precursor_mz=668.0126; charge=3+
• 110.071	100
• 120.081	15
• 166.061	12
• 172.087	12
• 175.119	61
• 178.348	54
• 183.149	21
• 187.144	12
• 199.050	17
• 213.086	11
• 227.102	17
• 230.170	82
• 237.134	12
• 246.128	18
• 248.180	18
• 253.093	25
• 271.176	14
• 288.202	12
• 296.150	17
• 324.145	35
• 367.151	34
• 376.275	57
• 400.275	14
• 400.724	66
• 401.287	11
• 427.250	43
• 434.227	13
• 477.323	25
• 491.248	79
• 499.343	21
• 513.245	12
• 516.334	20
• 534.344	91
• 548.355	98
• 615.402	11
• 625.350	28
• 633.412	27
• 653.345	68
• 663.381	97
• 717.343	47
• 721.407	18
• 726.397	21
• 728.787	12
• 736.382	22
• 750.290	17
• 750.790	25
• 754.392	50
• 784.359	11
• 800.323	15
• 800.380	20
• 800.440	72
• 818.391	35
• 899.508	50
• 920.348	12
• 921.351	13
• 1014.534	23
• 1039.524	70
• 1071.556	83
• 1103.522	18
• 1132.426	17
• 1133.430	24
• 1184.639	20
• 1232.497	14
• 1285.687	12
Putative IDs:
1. (+229.16)-M(+15.99)GGPETLGDVHDFLLR 0.99
Cleavages seen: 13 of 15
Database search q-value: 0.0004
Protein match: Ferrochelatase, mitochondrial (FECH, P22830)
Organism: Homo sapiens
Precursor neutral mass: 2001.016 Da
Stretches of unproven order: M1-G2, P4-E5
Annotation: 110.071 (imm(H)) | 120.081 (imm(F)) | 175.119 (y1) | 227.102 (int PE) | 230.170 (tag ion) | 237.134 (int VH) | 253.093 (int HD) | 271.176 (y2-NH3) | 288.202 (y2) | 400.724 (y6²⁺) | 401.287 (y3) | 427.250 (b3-CH4SO) | 434.227 (b2) | 491.248 (b3) | 513.245 (int HDFL) | 548.355 (y4) | 653.345 (b5-CH4SO) | 663.381 (y5) | 717.343 (b5) | 754.392 (b6-CH4SO) | 800.380 (b6-H2O) | 800.440 (y6) | 818.391 (b6) | 899.508 (y7) | 1014.534 (y8) | 1039.524 (b9-CH4SO) | 1071.556 (y9) | 1103.522 (b9) | 1184.639 (y10) | 1285.687 (y11)

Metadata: The study covers Homo sapiens and Mus musculus. Sample conditions: material: patient-derived xenograft tumor; clinical group: ER-positive breast cancer; fraction: 04. Proteolysis: trypsin. These are HCD spectra acquired on LTQ Orbitrap.